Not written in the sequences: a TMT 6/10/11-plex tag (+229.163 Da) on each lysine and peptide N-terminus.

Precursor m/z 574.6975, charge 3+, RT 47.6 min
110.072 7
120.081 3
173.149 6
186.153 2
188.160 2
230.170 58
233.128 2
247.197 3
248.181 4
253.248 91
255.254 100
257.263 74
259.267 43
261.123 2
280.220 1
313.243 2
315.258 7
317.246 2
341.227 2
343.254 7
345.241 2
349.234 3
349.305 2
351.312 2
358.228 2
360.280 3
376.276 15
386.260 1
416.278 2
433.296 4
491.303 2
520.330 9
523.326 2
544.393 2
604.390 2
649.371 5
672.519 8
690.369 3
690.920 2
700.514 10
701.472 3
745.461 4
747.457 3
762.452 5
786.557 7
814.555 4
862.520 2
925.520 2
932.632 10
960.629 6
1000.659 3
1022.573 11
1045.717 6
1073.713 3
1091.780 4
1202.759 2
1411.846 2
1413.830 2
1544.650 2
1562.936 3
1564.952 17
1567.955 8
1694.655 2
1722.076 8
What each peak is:
| m/z | ion |
|---|---|
| 376.276 | y1 |
| 433.296 | y2 |
| 520.330 | y3 |
| 649.371 | y4 |
| 762.452 | y5 |
| 925.520 | y6 |
| 1022.573 | y7 |
| 343.254 | b1 |
| 700.514 | b2 |
| 960.629 | b4 |
| 1073.713 | b5 |
| 1202.759 | b6 |
| 315.258 | a1 |
| 672.519 | a2 |
| 932.632 | a4 |
| 1045.717 | a5 |
| 1722.076 | parent |
| 230.170 | intact tag |
Sequences that fit:
* LKPYLESGK: 0.99
Mods: only the fixed ones; Theoretical neutral mass: 1721.0696 Da; Bond coverage: 8 of 8; Protein match: Enoyl reductase (ER) domain-containing protein (KIW84_034988, A0A9D4XZV7); Location: 271-279; Observed mass: 1721.071 Da

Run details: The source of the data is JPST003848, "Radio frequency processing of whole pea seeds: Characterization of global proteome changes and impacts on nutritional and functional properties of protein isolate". In terms of species, the sample is from Lathyrus oleraceus subsp. oleraceus. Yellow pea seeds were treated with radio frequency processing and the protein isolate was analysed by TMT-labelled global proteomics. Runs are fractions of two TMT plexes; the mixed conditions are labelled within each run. Experimental condition: material: seed protein isolate. The protease here was trypsin. Tandem mass spectra were obtained on Q Exactive.